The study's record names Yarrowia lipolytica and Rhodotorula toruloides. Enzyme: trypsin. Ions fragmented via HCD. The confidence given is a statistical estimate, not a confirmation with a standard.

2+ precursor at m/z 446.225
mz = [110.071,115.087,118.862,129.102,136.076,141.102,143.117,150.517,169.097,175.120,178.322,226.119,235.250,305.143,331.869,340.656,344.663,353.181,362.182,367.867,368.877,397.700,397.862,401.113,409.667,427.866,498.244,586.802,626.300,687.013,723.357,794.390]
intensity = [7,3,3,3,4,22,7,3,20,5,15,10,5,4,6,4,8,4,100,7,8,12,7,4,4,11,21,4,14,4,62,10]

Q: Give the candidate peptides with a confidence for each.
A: PAPQGHER [99%]

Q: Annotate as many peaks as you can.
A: [(110.071, "H immonium"), (141.102, "a2"), (169.097, "b2"), (175.120, "y1"), (226.119, "int. PQ"), (305.143, "y5-NH3++"), (353.181, "y6-H2O++"), (362.182, "y6++"), (397.700, "y7++"), (498.244, "y4"), (626.300, "y5"), (723.357, "y6"), (794.390, "y7")]

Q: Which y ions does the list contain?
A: y1, y4, y5, y6 and y7.

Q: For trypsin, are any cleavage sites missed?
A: No missed sites.

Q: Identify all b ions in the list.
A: b2.